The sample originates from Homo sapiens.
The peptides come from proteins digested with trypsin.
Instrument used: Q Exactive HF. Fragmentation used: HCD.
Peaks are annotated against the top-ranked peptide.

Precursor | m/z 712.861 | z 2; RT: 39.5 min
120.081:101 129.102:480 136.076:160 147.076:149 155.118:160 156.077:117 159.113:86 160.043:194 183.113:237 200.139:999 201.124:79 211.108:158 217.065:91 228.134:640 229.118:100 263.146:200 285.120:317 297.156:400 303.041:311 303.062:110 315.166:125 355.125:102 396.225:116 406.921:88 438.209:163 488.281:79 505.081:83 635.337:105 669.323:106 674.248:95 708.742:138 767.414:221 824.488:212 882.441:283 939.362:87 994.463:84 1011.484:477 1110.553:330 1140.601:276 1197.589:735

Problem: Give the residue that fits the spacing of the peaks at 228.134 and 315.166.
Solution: The gap amounts to 87.032; the matching residue is serine (S) at residue mass 87.032.

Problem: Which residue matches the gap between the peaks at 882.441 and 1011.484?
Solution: The separation is 129.043, consistent with glutamate (E) at residue mass 129.043.

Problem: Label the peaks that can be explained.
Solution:
200.14,a2
1197.59,y11
228.13,b2
1011.48,y9
297.16,b3-H2O
1110.55,y10
285.12,y2
882.44,y8
1140.60,b11
183.11,int. LS-H2O
767.41,y7
211.11,b2-NH3
315.17,b3
396.23,b4-H2O
229.12,int. VE
994.46,y9-NH3
201.12,int. LS

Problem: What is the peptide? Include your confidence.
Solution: NLSVEDAARLAHE
How sure: near certain

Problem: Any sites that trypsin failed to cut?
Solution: After R9; 1 in total.

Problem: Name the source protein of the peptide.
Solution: Catalase (CAT, P00432, Bos taurus), residues 244 to 256.